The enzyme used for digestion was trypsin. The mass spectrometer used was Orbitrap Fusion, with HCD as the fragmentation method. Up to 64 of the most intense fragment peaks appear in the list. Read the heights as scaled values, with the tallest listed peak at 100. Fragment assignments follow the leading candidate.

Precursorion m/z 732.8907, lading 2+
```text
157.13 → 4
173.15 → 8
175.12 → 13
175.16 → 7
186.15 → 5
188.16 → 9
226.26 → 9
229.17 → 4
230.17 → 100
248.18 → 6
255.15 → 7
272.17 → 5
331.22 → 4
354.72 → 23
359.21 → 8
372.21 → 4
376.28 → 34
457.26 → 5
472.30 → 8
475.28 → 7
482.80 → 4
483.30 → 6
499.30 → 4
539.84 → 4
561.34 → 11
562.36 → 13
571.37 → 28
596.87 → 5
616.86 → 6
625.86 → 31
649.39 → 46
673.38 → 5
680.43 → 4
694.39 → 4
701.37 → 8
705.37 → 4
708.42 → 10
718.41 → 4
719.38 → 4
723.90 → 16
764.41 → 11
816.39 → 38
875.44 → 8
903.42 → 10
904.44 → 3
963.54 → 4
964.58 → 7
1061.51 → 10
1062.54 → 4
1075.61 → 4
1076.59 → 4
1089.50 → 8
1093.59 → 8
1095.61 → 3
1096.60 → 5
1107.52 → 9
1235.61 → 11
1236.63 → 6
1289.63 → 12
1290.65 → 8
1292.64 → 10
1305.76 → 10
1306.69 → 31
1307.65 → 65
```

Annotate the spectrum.
y1 376.28; y2 562.36; y3 649.39; y4 764.41; y5 2+ 561.34; y6 2+ 625.86; b4 701.37; b5 816.39; b6 903.42; b7 1089.50; y6-H2O 2+ 616.86; a7 1061.51; intact tag 230.17

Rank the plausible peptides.
* (+42.01)-GDEK(+229.16)DSWK(+229.16) [99%]

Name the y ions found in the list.
y1, y2, y3, y4, y5 and y6.

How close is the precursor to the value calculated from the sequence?
Referenced to the computed m/z of 732.8904, the error is +0.4 ppm.